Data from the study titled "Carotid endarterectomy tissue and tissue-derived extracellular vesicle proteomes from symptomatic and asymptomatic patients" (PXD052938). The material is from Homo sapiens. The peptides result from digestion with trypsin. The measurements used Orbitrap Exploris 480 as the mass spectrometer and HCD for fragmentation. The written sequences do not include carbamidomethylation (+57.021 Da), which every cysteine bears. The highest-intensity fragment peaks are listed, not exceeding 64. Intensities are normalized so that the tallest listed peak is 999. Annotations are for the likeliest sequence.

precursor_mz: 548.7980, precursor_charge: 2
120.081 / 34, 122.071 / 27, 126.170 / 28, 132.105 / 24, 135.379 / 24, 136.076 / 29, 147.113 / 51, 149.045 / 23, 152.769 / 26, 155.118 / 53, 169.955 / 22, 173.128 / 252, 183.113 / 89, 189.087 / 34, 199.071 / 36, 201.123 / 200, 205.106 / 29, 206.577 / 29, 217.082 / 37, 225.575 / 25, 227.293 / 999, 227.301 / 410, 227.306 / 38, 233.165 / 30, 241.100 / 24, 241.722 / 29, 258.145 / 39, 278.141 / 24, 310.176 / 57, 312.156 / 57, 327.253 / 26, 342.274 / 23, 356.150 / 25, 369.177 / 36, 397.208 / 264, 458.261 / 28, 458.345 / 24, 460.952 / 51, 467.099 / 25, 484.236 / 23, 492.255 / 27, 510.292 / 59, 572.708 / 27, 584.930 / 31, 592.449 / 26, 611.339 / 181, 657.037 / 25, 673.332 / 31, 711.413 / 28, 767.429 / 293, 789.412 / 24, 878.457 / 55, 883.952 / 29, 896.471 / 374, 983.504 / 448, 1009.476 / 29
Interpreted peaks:
136.08 → imm Y
147.11 → y1
173.13 → a2
183.11 → b2-H2O
189.09 → SE-CO internal
199.07 → SE-H2O internal
201.12 → b2
217.08 → SE internal
258.15 → GVT internal
310.18 → y2
312.16 → b3-H2O
369.18 → b4-H2O
397.21 → y3
492.26 → y9++
510.29 → y4
611.34 → y5
767.43 → y7
878.46 → y8-H2O
896.47 → y8
983.50 → y9
Top candidate: LSEGVTISYK
ID confidence: 0.99
Formula: C49H81N11O17
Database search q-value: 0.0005
Protein's organism: Homo sapiens
Residues the ladder does not order: G4-V5